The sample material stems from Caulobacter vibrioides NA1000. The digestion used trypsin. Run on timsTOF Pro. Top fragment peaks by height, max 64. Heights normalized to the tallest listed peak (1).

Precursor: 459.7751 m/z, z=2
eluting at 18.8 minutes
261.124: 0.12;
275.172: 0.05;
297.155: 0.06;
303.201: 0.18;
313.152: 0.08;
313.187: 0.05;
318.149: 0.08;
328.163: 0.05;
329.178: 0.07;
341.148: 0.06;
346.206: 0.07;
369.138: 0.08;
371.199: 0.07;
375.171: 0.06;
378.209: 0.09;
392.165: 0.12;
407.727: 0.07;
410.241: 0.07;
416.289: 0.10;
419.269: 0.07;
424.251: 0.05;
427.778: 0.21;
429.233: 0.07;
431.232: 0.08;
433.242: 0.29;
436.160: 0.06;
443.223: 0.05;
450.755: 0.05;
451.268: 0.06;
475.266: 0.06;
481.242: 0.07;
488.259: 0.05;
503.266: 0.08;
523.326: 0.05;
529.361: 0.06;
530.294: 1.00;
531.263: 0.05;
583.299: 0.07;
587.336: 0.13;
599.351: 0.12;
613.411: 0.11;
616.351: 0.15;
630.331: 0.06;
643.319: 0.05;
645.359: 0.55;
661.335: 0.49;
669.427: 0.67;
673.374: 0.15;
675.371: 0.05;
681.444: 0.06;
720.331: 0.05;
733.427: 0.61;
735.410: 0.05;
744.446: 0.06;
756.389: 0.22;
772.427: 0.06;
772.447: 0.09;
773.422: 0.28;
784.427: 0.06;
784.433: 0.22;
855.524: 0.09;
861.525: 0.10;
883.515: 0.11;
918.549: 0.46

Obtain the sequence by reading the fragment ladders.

Precursor m/z 459.7751, charge 2+, neutral mass 917.536 Da.

y series, C-terminal residue first, counted from water plus a proton (19.018):
y? 303.201: +284.183 = a gap, perhaps K + R
y? 416.289: +113.088 = L/I
y? 529.361: +113.072 = L/I
y? 733.427: +204.066 = a gap, perhaps G + M(+15.99)
y? 861.525: +128.098 = K
From the end of the y ladder to the whole peptide (MH+): 57.02 = G

b series from the N-terminal end, starting value H+ (1.007):
b? 503.266: +502.259 = an unresolved gap
b? 616.351: +113.085 = L/I
b? 673.374: +57.023 = G
b? 772.447: +99.073 = V
Last b ion to whole peptide (MH+, less water): 128.09 = K

Reading, N- to C-terminus: GK[204.066 Da]LLGVK (unresolved stretches are given as masses). I and L are not distinguished.

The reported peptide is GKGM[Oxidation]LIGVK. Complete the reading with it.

204.066 Da is GM[Oxidation], whose residues add up to 204.057.
Its calculated mass is 917.537 Da, and the precursor gives 917.536.

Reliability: confident, 99%
Marked peaks:
ion	m/z
y3	303.20
b8-17^2	378.21
y4	416.29
precursor-64^2	427.78
precursor-17^2	451.27
b5	503.27
y5	529.36
b6	616.35
y7-64	669.43
b7	673.37
y7	733.43
a8	744.45
b8	772.45
y8	861.53
precursor	918.55